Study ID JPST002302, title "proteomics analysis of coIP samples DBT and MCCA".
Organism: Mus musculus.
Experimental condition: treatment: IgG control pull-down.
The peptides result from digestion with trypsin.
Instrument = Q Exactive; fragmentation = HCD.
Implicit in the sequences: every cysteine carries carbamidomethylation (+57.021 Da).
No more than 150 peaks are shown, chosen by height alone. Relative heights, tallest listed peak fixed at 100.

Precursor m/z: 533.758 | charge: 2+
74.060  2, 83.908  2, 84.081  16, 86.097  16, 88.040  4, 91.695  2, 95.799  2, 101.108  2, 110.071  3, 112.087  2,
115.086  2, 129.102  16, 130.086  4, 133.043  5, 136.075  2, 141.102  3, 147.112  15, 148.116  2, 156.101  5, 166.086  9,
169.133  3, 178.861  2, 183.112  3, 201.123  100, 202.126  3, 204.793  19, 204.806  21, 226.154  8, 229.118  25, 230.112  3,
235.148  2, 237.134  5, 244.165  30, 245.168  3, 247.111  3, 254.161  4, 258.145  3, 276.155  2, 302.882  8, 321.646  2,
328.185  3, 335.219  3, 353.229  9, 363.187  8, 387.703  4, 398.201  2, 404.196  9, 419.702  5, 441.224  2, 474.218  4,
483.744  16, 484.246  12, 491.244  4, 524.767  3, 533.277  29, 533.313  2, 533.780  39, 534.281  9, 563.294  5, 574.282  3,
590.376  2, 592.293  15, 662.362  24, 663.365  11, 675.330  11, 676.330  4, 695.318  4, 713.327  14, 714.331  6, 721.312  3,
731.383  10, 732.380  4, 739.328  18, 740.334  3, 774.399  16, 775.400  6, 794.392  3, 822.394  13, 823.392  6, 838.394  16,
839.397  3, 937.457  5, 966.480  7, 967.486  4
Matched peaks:
74.060  Imm-T
84.081  Imm-K-NH3
86.097  Imm-L/I
88.040  a1
101.108  Imm-K
129.102  y1-H2O
130.086  y1-NH3
147.112  y1
148.116  y1 isotope
201.123  a2
202.126  a2 isotope
229.118  b2
230.112  internal-TQ
247.111  internal-VM[Oxidation]
258.145  y2-H2O
276.155  y2
328.185  b3
363.187  y3
387.703  y7-CH4SO²⁺
419.702  y7²⁺
474.218  y4-NH3
491.244  y4
574.282  y5-H2O
592.293  y5
675.330  y6-CH4SO
676.330  y6-CH4SO isotope
721.312  y6-H2O
739.328  y6
740.334  y6 isotope
774.399  y7-CH4SO
775.400  y7-CH4SO isotope
838.394  y7
839.397  y7 isotope
Assignment: DIVM[Oxidation]TQSQ[Deamidated]K (near certain)
Calculated mass: 1065.5012 Da
Cleavages seen: 7 of 8
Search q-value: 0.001
Neutral mass: 1065.501 Da
Residues the ladder does not order: D1-I2